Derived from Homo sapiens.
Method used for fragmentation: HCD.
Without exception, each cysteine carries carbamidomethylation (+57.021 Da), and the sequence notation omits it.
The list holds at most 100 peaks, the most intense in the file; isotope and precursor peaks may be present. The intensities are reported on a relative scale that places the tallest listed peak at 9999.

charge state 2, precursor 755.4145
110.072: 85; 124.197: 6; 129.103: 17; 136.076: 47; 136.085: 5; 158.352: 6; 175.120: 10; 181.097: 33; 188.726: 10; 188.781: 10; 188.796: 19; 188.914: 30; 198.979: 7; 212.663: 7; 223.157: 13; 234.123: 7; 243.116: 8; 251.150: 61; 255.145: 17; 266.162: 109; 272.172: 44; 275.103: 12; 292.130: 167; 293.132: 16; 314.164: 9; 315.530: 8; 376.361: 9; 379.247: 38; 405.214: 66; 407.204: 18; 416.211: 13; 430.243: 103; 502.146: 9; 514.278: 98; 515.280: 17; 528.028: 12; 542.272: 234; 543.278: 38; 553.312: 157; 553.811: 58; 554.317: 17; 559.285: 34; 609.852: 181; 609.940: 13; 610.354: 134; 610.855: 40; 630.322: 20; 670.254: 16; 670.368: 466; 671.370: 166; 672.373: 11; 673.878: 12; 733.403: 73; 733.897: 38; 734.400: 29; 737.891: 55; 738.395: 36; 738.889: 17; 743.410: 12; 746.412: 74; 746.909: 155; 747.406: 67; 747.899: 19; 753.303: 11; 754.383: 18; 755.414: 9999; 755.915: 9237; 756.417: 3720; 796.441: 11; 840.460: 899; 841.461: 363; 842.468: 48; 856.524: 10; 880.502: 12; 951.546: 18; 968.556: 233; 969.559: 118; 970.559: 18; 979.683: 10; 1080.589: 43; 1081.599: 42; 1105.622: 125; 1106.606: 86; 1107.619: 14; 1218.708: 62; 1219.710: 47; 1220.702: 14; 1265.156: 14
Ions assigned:
y(1) +R: 175.12
y(2) +P: 272.17
y(4) +GT: 430.24
y(5) +E: 559.29
y(6) +A: 630.32
y(7) +L: 743.41
y(8) +P: 840.46
y(9) +K: 968.56
y(10) +H: 1105.62
y(10)++: 553.31
y(11) +L: 1218.71
y(11)++: 609.85
y(12)++ +Q: 673.88
b(2) +YQ: 292.13
b(3) +L: 405.21
b(4) +H: 542.27
b(5) +K: 670.37
b(7) +PL: 880.50
b(8) +A: 951.55
b(9) +E: 1080.59
y(2)-NH3: 255.15
b(2)-NH3: 275.10
a(4): 514.28
prec-H2O++: 746.41
prec-NH3++: 746.91
prec++: 755.41
LH-CO internal: 223.16
LH internal: 251.15
HK internal: 266.16
LHK internal: 379.25
Imm-H: 110.07
Imm-Y: 136.08
b(2) iso1: 293.13
a(4) iso1: 515.28
b(4) iso1: 543.28
y(10)++ iso1: 553.81
y(10)++ iso2: 554.32
y(11)++ iso1: 610.35
y(11)++ iso2: 610.86
b(5) iso1: 671.37
b(5) iso2: 672.37
prec-NH3++ iso1: 747.41
prec++ iso1: 755.92
prec++ iso2: 756.42
y(8) iso1: 841.46
y(8) iso2: 842.47
y(9) iso1: 969.56
y(9) iso2: 970.56
b(9) iso1: 1081.60
y(11) iso1: 1219.71
Candidate: YQLHKPLAEGTPR
Estimated confidence: 99%
Modifications: none | Precursor mass error: +3.0 ppm | Intensity explained: 97% | Species: Homo sapiens | Order not fixed by the main ion series: G10-T11